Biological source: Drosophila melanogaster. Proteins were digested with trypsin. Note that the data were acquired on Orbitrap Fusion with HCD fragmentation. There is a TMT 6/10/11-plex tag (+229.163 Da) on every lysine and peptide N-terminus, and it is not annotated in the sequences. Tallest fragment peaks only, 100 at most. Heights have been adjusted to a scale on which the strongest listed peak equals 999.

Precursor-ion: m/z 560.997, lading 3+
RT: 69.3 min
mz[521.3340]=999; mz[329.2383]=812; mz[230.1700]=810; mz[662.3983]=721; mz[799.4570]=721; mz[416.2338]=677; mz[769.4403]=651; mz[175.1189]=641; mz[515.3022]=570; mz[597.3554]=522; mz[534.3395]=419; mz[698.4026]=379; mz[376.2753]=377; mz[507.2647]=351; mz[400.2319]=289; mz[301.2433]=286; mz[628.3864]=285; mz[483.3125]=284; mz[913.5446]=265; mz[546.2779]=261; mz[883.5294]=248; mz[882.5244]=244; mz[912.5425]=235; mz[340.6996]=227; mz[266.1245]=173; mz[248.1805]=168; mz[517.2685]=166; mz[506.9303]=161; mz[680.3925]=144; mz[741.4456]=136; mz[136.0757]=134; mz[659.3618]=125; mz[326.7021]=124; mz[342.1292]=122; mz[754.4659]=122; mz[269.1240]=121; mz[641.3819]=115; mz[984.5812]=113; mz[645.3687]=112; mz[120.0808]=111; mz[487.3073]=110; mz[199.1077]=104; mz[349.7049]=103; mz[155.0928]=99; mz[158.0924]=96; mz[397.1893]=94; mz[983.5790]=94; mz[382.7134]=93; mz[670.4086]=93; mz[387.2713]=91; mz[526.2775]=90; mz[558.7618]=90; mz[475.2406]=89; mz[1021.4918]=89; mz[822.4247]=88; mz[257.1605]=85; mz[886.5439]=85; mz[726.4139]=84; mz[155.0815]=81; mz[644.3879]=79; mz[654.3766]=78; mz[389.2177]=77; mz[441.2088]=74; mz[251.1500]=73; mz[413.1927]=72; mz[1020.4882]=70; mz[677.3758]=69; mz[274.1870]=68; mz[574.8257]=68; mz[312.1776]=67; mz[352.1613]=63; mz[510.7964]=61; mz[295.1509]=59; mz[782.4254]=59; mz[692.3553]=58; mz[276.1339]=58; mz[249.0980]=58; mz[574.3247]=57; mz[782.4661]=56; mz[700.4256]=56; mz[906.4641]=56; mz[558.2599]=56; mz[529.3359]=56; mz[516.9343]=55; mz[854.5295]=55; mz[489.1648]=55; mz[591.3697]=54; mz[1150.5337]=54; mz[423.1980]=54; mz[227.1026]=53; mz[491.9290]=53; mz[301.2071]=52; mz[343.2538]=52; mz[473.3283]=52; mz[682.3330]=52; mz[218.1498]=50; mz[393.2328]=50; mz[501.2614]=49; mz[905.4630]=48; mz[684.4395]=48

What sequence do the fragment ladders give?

For precursor m/z 560.997 and charge 3+: neutral mass 1679.969 Da.

y series read C-terminus first; origin at water plus a proton (19.018):
y1 175.1189: +156.1011 = R
y2 274.1870: +99.0681 = V
y3 387.2713: +113.0843 = L/I
y4 534.3395: +147.0682 = F
y5 662.3983: +128.0588 = Q
y6 799.4570: +137.0587 = H
y7 912.5425: +113.0855 = L/I
y8 983.5790: +71.0365 = A
What remains between the final y ion and the whole peptide (MH+)? 697.40 = a gap, not read here

b series, read from the N-terminus, beginning at a proton (1.007):
b1 329.2383: +328.2310 = V with the terminal +229.16
b3 483.3125: +154.0742 = a gap consistent with G + P
b4 597.3554: +114.0429 = N
b5 698.4026: +101.0472 = T
b6 769.4403: +71.0377 = A
b7 882.5244: +113.0841 = L/I

These singly charged ions give only part of the sequence: V<154.0742>NTALHQFLVR. Mass does not tell L from I, so L stands for either.

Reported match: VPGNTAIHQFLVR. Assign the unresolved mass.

The gap of 154.0742 is PG, calculated 154.074.
The peptide's calculated mass is 1679.967 Da.

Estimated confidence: very strong, 99%
Ions assigned: [(120.0808, "Imm-F"), (155.0815, "int(PG)"), (158.0924, "y1-NH3"), (175.1189, "y1"), (230.1700, "cleaved tag"), (251.1500, "int(IH)"), (257.1605, "y2-NH3"), (266.1245, "int(HQ)"), (269.1240, "int(PGN)"), (274.1870, "y2"), (276.1339, "int(QF)"), (301.2433, "a1"), (329.2383, "b1"), (387.2713, "y3"), (389.2177, "int(QFL)"), (400.2319, "y6 2+"), (413.1927, "int(HQF)"), (441.2088, "int(PGNTA)"), (483.3125, "b3"), (526.2775, "int(IHQF)"), (534.3395, "y4"), (574.3247, "b9 2+"), (574.8257, "b9 2+ 13C"), (597.3554, "b4"), (645.3687, "y5-NH3"), (662.3983, "y5"), (670.4086, "a5"), (680.3925, "b5-H2O"), (698.4026, "b5"), (741.4456, "a6"), (769.4403, "b6"), (782.4254, "y6-NH3"), (799.4570, "y6"), (854.5295, "a7"), (882.5244, "b7"), (883.5294, "b7 13C"), (912.5425, "y7"), (913.5446, "y7 13C"), (983.5790, "y8"), (984.5812, "y8 13C")]